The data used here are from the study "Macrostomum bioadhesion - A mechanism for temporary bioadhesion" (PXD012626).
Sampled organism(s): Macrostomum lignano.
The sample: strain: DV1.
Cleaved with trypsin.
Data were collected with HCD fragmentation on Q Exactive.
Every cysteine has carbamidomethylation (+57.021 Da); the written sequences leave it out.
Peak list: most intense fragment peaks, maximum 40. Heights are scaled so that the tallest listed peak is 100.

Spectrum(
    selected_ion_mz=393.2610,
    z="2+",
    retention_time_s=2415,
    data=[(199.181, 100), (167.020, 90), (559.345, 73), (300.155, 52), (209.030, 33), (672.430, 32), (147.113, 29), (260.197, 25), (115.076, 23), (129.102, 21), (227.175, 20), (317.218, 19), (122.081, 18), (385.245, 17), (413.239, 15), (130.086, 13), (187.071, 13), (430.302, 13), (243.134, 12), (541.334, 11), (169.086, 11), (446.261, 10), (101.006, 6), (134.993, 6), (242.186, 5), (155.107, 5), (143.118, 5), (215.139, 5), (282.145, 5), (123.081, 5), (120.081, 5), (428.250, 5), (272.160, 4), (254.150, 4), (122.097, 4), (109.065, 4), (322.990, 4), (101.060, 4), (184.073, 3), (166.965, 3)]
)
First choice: LLLEGIK
ID confidence: medium
Other contenders: LIEGLLK - very low
Fragment annotation (top candidate):
- 129.102: y1-H2O
- 130.086: y1-NH3
- 147.113: y1
- 187.071: internal-EG
- 199.181: a2
- 215.139: internal-LE-CO
- 227.175: b2
- 242.186: y2-H2O
- 243.134: internal-LE
- 260.197: y2
- 282.145: internal-LEG-H2O
- 300.155: internal-LEG
- 317.218: y3
- 413.239: internal-LLEG
- 428.250: y4-H2O
- 446.261: y4
- 541.334: y5-H2O
- 559.345: y5
- 672.430: y6